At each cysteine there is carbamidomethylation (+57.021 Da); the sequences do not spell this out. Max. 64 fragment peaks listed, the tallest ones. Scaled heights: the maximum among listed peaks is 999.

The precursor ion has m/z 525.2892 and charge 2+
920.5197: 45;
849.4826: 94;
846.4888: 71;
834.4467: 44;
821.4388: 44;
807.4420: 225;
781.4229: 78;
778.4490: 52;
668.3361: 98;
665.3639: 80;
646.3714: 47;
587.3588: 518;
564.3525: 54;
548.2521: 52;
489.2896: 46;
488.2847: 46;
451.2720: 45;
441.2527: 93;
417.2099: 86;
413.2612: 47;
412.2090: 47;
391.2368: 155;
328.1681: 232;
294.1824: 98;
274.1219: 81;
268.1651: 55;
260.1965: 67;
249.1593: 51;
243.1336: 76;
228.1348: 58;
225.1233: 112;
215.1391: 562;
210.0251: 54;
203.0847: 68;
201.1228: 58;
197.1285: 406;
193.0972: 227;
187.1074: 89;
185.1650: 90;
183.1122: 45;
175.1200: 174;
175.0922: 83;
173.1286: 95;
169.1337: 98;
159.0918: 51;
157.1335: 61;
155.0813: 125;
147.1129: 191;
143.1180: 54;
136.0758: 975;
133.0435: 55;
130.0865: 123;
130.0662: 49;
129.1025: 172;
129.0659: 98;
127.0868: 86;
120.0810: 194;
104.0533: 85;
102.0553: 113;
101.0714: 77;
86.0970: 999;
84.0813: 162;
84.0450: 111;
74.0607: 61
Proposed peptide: EIGYPVMIK
Chance of being right: 0.99
Mods: none
Elemental formula: C49H80N10O13S
Calculated monoisotopic mass: 1048.5627 Da
Mass error: +1.1 ppm
Cleavages seen: 6 of 8
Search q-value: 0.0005
Species: Homo sapiens
Precursor neutral mass: 1048.564 Da
Matched peaks: 147.11 (y1), 260.20 (y2), 391.24 (y3), 587.36 (y5), 294.18 (y5(2+)), 807.44 (y7), 920.52 (y8), 243.13 (b2), 129.10 (y1-H2O), 130.09 (y1-NH3), 225.12 (b2-H2O), 102.06 (a1), 215.14 (a2), 169.13 (int(PV-CO)), 197.13 (int(PV)), 328.17 (int(PVM)), 417.21 (int(GYPV)), 441.25 (int(PVMI)), 84.05 (Imm-E-H2O), 84.08 (Imm-K-NH3), 86.10 (Imm-L/I), 104.05 (Imm-M), 136.08 (Imm-Y)

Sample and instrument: Sampled organism(s): Homo sapiens. Experimental condition: treatment: bait: biotinylated LINC00955 RNA probe. Protease: trypsin. These are HCD spectra acquired on Q Exactive HF.